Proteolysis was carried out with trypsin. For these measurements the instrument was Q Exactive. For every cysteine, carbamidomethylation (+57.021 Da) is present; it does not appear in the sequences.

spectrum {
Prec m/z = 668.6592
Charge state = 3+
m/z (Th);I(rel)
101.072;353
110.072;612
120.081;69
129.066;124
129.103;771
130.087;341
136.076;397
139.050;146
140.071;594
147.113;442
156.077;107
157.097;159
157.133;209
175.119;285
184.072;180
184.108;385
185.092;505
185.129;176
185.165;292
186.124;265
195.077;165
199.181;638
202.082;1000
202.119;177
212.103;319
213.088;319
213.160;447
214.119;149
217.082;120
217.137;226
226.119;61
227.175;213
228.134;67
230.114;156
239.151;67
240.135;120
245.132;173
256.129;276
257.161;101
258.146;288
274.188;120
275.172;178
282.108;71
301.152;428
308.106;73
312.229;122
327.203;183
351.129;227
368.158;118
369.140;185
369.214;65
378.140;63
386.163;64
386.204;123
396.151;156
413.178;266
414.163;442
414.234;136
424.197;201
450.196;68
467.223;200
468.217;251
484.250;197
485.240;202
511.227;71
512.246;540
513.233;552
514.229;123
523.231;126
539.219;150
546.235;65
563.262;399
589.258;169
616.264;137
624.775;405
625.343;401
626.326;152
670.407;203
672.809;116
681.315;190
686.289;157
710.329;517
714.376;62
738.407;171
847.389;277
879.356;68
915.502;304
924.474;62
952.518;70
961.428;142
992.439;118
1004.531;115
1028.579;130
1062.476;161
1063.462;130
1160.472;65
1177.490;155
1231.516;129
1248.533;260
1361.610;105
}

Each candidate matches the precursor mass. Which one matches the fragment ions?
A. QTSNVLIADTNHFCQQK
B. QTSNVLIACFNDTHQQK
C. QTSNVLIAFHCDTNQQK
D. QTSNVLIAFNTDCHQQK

A (QTSNVLIADTNHFCQQK). Matched b and y fragment ions: 16 for A, 10 for B, 10 for C and 10 for D.

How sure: firm
Identified fragments:
- 147.113: y1
- 275.172: y2
- 202.119: y3(2+)
- 563.262: y4
- 710.329: y5
- 847.389: y6
- 424.197: y6(2+)
- 961.428: y7
- 1062.476: y8
- 1177.490: y9
- 589.258: y9(2+)
- 1248.533: y10
- 624.775: y10(2+)
- 1361.610: y11
- 681.315: y11(2+)
- 230.114: b2
- 129.103: y1-H2O
- 130.087: y1-NH3
- 257.161: y2-H2O
- 258.146: y2-NH3
- 386.204: y3-NH3
- 546.235: y4-NH3
- 523.231: y8-NH3(2+)
- 1160.472: y9-NH3
- 1231.516: y10-NH3
- 616.264: y10-NH3(2+)
- 672.809: y11-NH3(2+)
- 212.103: b2-H2O
- 213.088: b2-NH3
- 413.178: b4-H2O
- 414.163: b4-NH3
- 512.246: b5-H2O
- 513.233: b5-NH3
- 738.407: b7-H2O
- 924.474: b9-H2O
- 101.072: a1
- 157.133: int(IA-CO)
- 184.072: int(SN-H2O)
- 185.129: int(IA)
- 185.165: int(VL-CO)
- 186.124: int(NV-CO)
- 199.181: int(LI-CO)
- 202.082: int(SN)
- 213.160: int(VL)
- 214.119: int(NV)
- 217.082: int(DT)
- 227.175: int(LI)
- 301.152: int(SNV)
- 308.106: int(FC)
- 327.203: int(NVL)
- 414.234: int(SNVL)
- 110.072: Imm-H
- 120.081: Imm-F